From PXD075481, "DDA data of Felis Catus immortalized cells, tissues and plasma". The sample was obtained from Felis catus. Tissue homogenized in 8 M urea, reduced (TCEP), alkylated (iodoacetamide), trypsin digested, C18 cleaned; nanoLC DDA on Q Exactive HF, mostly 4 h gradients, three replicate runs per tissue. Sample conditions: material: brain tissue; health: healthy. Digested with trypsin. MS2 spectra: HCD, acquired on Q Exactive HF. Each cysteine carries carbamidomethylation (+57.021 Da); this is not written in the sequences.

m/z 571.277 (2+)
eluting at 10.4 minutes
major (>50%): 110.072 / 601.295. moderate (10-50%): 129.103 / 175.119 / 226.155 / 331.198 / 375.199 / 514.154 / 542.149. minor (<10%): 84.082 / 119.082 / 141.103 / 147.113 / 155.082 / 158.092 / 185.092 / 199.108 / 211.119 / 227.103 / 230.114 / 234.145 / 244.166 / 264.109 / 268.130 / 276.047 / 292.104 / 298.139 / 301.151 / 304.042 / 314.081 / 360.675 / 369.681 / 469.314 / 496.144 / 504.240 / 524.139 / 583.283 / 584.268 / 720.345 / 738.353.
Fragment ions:
y1 +R	175.119
y1-NH3	158.092
a2	141.103
What it could be:
  APGPAACASPSR: 60%